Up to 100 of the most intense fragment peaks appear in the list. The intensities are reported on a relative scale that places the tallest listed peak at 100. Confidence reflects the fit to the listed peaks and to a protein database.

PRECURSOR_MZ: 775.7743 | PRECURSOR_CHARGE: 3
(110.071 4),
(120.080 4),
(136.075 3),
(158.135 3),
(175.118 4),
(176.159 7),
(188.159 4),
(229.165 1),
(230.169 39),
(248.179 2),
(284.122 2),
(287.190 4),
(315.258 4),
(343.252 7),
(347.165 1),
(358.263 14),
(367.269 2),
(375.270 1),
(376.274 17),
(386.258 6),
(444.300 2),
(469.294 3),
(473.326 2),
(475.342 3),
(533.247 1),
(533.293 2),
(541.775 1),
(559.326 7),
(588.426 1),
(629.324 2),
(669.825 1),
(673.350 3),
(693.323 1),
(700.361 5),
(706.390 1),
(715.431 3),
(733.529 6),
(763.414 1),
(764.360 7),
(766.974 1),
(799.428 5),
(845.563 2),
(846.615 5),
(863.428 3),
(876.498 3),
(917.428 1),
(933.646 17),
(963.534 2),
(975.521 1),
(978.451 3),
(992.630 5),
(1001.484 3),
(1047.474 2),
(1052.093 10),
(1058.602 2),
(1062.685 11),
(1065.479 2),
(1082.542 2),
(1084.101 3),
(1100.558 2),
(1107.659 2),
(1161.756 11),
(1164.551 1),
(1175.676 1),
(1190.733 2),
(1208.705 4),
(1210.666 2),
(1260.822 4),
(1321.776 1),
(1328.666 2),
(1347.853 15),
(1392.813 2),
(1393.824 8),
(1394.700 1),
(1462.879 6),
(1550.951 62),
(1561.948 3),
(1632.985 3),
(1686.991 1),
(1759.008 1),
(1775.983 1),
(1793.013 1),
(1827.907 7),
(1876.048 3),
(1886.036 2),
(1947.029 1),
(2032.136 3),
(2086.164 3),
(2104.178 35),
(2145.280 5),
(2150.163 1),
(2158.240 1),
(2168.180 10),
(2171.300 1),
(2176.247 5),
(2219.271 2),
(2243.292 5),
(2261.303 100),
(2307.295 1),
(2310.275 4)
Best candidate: (+229.16)-GVM(+15.99)C(+57.02)AVDSVVESLK(+229.16)K(+229.16) - 99%
Modified residues: a TMT 6/10/11-plex tag on the N-terminus, oxidation on M3, carbamidomethylation on C4, a TMT 6/10/11-plex tag on K14 and a TMT 6/10/11-plex tag on K15; Chemical formula: C92[13C]12H180N21[15N]3O30S2; Explained intensity: 36%; Bond coverage: 14 of 14; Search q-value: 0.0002; Source protein: Heat shock protein 60 (NEMVEDRAFT_v1g178049, A7RHS7); Position in protein: 153-167
Assignments: 230.17 [cleaved tag]; 287.19 [b1]; 358.26 [a2]; 367.27 [y2^2+]; 376.27 [y1]; 386.26 [b2]; 469.29 [b3-CH4SO]; 533.29 [b3]; 629.32 [b4-CH4SO]; 693.32 [b4]; 700.36 [b5-CH4SO]; 733.53 [y2]; 764.36 [b5]; 799.43 [b6-CH4SO]; 846.62 [y3]; 863.43 [b6]; 933.65 [y4]; 975.52 [b14^2+]; 978.45 [b7]; 1001.48 [b8-CH4SO]; 1047.47 [b8-H2O]; 1062.69 [y5]; 1065.48 [b8]; 1100.56 [b9-CH4SO]; 1161.76 [y6]; 1164.55 [b9]; 1260.82 [y7]; 1328.67 [b11-CH4SO]; 1347.85 [y8]; 1462.88 [y9]; 1561.95 [y10]; 1632.99 [y11]; 1775.98 [y12-NH3]; 1793.01 [y12]; 1876.05 [y13-CH4SO]; 1886.04 [b14-CH4SO]

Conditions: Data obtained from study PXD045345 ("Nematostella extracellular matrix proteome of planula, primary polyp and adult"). Species sampled: Nematostella vectensis. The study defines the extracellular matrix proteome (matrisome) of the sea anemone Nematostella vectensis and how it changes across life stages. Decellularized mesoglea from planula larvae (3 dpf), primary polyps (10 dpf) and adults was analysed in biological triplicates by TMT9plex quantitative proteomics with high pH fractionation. Conditions of this sample: material: decellularized mesoglea (extracellular matrix). The proteins had been digested by trypsin. Spectra from Q Exactive.